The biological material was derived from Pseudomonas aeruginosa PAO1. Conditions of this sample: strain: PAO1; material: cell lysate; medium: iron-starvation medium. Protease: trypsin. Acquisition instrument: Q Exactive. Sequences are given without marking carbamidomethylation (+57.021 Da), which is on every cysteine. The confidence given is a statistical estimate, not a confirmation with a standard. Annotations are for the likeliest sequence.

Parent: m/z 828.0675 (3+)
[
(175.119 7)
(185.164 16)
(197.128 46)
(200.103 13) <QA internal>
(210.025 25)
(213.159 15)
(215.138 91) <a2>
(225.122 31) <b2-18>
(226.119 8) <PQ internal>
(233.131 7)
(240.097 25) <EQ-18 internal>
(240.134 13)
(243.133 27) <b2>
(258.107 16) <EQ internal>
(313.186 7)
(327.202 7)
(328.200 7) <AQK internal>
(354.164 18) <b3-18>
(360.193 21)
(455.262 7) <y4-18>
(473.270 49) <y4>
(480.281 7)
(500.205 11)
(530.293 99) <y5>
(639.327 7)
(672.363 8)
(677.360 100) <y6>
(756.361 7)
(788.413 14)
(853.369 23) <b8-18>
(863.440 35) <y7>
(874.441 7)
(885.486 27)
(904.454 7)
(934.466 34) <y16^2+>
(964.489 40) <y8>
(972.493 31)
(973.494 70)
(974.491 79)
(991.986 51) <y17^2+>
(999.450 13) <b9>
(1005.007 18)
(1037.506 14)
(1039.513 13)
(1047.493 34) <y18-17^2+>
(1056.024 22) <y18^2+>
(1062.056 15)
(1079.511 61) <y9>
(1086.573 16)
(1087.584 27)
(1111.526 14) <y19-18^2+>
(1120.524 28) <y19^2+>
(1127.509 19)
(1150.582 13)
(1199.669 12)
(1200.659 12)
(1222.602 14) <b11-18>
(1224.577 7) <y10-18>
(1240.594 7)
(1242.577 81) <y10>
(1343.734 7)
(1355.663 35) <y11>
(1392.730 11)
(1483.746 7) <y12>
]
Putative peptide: ELEQDGQAQKIYDTWFGPQTK
Assignment confidence: 0.99
Modifications: none
Molecular formula: C111H164N28O37
Monoisotopic mass: 2481.1812 Da
Mass error: -0.2 ppm
Explained intensity: 61%
Bonds covered: 13 of 20
Protein's organism: Pseudomonas aeruginosa
Measured neutral mass: 2481.181 Da